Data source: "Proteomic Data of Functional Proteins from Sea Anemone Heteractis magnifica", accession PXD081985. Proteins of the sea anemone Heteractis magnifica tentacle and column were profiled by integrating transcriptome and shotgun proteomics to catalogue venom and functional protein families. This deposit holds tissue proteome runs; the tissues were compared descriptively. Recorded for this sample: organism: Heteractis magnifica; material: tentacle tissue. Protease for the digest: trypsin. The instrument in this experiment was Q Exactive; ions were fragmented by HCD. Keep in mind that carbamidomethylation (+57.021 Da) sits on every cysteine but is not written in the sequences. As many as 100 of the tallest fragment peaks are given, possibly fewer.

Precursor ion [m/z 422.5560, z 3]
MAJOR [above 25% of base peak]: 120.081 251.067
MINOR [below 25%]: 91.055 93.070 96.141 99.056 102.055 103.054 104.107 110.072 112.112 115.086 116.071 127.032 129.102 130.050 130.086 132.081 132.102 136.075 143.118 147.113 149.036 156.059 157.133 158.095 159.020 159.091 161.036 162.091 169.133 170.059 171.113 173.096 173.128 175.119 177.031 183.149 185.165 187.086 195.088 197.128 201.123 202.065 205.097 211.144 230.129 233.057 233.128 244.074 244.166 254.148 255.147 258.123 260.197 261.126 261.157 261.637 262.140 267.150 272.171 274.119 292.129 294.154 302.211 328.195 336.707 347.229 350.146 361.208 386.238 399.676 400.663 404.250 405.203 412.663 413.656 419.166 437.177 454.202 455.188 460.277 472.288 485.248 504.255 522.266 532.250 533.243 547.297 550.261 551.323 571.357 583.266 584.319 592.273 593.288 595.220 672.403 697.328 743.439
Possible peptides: {"ETHSIFFGSLK": "99%"}
Elemental formula: C59H88N14O17; Precursor error: +0.8 ppm; Cleavages seen: 6 of 10
Identified fragments:
| m/z | ion |
|---|---|
| 102.055 | a1 |
| 110.072 | immonium H |
| 120.081 | immonium F |
| 129.102 | y1-H2O |
| 130.086 | y1-NH3 |
| 147.113 | y1 |
| 260.197 | y2 |
| 274.119 | internal FGS-H2O |
| 292.129 | internal FGS |
| 347.229 | y3 |
| 350.146 | b3-H2O |
| 386.238 | y4-H2O |
| 404.250 | y4 |
| 437.177 | b4-H2O |
| 455.188 | b4 |
| 485.248 | internal HSIF |
| 550.261 | b5-H2O |
| 551.323 | y5 |
| 697.328 | b6-H2O |